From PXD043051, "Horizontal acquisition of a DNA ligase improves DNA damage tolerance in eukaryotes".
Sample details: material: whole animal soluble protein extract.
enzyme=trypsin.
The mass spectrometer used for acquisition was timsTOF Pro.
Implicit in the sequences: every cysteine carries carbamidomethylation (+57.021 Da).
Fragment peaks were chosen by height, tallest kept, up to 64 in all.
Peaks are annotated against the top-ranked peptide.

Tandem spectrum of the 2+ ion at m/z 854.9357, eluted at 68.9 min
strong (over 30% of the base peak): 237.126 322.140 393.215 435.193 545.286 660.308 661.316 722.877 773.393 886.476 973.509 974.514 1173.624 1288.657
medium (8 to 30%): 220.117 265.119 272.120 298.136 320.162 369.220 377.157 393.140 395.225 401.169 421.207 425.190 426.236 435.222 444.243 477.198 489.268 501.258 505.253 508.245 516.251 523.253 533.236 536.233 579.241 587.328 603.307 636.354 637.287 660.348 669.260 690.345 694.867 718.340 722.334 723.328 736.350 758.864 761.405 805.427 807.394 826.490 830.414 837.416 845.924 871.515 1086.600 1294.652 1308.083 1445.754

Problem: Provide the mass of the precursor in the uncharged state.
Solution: That works out to 1707.857 Da: (m/z − 1.00728) × 2.

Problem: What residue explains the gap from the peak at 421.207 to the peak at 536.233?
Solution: The gap is 115.026, which matches aspartate (D), residue mass 115.027.

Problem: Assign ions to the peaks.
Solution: a2+ at 237.126; b2+ at 265.119; int. YGV at 320.162; b3+ at 322.140; a4+ at 393.215; b4+ at 421.207; y8-NH3++ at 435.222; b5+ at 536.233; y5+ at 545.286; y6+ at 660.308; b7-H2O+ at 718.340; y14++ at 722.877; b7+ at 736.350; y7+ at 773.393; p-H2O++ at 845.924; y8+ at 886.476; y9+ at 973.509; y10+ at 1086.600; y11+ at 1173.624; y12+ at 1288.657

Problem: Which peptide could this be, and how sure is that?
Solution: TYGVDSLSILN[Deamidated]GGFHK
Certainty: 99%
Next best: none in contention

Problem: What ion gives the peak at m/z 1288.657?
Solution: The identity of the m/z 1288.657 peak is y12+: the last 12 residues (DSLSILNGGFHK), charge 1+.